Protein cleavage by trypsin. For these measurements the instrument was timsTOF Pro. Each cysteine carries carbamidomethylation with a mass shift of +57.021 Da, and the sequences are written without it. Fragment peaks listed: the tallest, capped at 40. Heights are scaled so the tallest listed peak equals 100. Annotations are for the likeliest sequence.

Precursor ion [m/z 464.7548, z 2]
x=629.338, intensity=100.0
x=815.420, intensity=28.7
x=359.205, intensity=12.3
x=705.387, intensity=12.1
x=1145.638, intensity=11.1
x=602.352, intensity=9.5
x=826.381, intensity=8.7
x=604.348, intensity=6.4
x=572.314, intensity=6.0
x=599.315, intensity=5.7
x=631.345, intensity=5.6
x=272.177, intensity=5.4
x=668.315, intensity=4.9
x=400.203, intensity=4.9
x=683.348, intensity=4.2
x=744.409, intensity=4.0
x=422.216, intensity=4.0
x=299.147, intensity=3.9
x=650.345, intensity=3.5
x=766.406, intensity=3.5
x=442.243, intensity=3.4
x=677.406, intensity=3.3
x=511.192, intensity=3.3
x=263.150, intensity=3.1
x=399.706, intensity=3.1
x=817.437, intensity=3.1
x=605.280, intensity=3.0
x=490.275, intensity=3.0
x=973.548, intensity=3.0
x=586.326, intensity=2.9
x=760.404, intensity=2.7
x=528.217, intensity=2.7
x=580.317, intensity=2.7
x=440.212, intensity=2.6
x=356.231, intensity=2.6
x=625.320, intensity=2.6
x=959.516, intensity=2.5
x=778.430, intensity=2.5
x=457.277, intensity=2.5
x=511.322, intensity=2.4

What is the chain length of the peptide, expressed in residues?
The peptide has 8 residues.

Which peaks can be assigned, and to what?
359.205 y3 +PSR, 572.314 y5 +NV, 629.338 y6 +G, 815.420 y7 +W, 399.706 y7-17(2+), 272.177 a2

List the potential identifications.
#1 LWGNVPSR (high)

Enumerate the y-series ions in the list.
y3, y5, y6 and y7.

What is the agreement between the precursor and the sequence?
Referenced to the computed m/z of 464.7536, the error is +2.6 ppm.